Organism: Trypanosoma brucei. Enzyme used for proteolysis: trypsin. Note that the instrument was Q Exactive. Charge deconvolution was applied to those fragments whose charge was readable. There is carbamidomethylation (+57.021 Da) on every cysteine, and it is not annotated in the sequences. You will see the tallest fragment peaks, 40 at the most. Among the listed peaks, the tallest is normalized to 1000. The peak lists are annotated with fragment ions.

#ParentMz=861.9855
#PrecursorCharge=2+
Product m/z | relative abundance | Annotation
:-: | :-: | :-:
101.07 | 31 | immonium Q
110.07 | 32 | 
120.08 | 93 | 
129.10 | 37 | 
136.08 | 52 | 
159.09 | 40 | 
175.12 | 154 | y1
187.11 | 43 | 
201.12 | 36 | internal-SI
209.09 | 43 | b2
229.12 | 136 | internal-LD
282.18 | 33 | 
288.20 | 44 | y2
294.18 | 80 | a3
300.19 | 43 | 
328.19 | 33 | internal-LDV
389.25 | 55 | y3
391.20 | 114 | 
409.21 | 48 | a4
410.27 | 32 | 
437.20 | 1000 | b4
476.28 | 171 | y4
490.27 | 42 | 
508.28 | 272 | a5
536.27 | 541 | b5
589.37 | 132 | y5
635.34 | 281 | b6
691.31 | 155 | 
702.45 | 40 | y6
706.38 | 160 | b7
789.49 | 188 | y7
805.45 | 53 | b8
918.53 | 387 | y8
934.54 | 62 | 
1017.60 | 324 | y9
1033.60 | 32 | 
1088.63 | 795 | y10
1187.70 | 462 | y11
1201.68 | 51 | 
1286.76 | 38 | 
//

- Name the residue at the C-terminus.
  That is arginine (R).

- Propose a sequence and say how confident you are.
  * [Gln->pyro-Glu]-QPLDVVAVESILSTLR: 99%

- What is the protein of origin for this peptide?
  Paraflagellar rod component, putative (Tb11.01.5100, Q382I7), residues 109 to 124.

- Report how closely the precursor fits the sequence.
  The computed m/z is 861.9855; the error is therefore +0.1 ppm.